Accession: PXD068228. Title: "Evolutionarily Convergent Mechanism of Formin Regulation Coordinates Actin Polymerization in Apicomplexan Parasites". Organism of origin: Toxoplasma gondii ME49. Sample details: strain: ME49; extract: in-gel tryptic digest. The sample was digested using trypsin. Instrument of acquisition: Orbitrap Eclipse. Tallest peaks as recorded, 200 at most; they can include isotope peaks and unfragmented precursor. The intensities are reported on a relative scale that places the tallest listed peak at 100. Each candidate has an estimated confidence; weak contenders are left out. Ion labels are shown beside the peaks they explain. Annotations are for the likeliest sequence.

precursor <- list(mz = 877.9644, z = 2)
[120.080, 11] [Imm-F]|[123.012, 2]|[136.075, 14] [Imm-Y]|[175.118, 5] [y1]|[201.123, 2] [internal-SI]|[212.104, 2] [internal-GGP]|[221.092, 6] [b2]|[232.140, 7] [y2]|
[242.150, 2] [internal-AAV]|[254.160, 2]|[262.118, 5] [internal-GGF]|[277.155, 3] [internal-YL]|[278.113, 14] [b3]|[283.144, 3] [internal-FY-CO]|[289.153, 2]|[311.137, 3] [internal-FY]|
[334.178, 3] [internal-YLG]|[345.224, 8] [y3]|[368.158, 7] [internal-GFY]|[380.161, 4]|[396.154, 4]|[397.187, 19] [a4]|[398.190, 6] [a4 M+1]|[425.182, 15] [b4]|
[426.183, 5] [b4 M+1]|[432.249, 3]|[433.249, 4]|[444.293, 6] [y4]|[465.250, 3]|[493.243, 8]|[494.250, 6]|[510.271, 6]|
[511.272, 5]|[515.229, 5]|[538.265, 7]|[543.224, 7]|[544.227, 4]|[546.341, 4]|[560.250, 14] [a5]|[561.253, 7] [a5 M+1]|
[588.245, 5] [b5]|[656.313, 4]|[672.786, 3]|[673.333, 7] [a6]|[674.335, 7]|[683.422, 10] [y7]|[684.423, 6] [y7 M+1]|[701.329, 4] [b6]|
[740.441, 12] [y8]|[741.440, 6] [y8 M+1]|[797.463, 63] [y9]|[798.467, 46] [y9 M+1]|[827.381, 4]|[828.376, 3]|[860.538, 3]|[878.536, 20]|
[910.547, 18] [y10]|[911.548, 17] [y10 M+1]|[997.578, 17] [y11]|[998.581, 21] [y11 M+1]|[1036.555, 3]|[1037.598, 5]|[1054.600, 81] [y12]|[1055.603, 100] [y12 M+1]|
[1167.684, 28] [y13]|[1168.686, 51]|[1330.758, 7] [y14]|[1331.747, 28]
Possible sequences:
  YGGFYLGSIGGPAAVLGR | 0.99
Monoisotopic mass: 1753.9152 Da; Matched intensity: 75%; Cleavages seen: 14 of 17; Source protein: Fumarate hydratase (TGME49_267330, S8EVV6); Protein's organism: Toxoplasma gondii; Order not fixed by the main ion series: Y1-G2, P12-A14